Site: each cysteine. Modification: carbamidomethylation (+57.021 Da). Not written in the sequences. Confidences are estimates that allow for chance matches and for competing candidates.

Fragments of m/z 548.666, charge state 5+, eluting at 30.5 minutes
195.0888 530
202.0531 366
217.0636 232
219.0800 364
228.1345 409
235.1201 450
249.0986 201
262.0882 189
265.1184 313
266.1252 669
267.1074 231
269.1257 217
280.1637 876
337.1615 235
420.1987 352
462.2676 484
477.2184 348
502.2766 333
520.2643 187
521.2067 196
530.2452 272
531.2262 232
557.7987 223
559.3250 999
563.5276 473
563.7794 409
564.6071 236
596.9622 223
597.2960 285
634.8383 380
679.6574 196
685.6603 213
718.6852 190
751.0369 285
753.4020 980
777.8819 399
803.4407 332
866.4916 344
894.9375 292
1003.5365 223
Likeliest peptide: GVAM[+15.9949]NPVEHPHGGGN[+0.9840]HQHIGHPSTVR, probability 60%; else GVAMNP[+15.9949]VEHPHGGGN[+0.9840]HQHIGHPSTVR, probability 20%; else GVAMNPVEH[+15.9949]PHGGGN[+0.9840]HQHIGHPSTVR, probability 10%
From protein: Large ribosomal subunit protein uL2 (rpl-8, Q9XVF7); Location: 201-226; Species: Caenorhabditis elegans
Annotated peaks under the best match: 462.2676: y4; 559.3250: y5 +P; 280.1637: y5++; 753.4020: y7 +GH; 866.4916: y8 +I; 1003.5365: y9 +H; 502.2766: y9++; 634.8383: y11++ +HQ; 777.8819: y15++; 564.6071: y16+++ +H; 894.9375: y17++ +P; 596.9622: y17+++; 685.6603: y19+++ +EH; 718.6852: y20+++ +V; 751.0369: y21+++ +P; 228.1345: b3 +GVA; 557.7987: y10-NH3++; 195.0888: int HG; 219.0800: int AM[+15.9949]; 235.1201: int HP; 249.0986: int EH-H2O; 262.0882: int M[+15.9949]N; 266.1252: int HQ; 267.1074: int EH; 597.2960: y17+++ isotope

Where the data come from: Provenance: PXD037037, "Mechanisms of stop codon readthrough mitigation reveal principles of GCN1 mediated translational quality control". Species in the dataset: Caenorhabditis elegans and Homo sapiens. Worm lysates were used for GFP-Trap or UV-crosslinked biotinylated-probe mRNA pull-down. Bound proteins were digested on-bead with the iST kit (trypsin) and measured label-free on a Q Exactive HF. The enzyme used for digestion was trypsin. The instrument in this experiment was Q Exactive HF; ions were fragmented by HCD.